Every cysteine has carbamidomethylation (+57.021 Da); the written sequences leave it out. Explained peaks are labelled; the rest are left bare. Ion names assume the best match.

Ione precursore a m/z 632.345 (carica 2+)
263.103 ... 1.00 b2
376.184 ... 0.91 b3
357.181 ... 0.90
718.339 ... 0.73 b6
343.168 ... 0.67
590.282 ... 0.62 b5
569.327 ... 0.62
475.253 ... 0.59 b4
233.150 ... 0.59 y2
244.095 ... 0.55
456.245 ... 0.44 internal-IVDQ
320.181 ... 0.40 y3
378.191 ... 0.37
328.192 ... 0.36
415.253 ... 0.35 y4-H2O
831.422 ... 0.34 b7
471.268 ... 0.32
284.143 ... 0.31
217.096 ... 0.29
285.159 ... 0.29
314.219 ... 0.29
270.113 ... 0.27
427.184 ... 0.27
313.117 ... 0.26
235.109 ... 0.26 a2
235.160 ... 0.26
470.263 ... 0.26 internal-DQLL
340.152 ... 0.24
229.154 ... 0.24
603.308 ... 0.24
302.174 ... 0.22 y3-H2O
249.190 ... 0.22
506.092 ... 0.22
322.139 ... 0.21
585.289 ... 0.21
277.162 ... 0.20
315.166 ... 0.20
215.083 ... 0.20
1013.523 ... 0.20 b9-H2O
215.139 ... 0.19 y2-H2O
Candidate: FDIVDQLLSTL (confidence 99%)
Calculated mass: 1262.6758 Da
Cleavages seen: 8 of 10
Protein's organism: Saccharomyces cerevisiae
Precursor neutral mass: 1262.675 Da

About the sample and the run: Material from Saccharomyces cerevisiae was analysed. Sample conditions: material: mitochondria. Protease for the digest: trypsin. Acquired on impact II. Charge deconvolution was applied to those fragments whose charge was readable.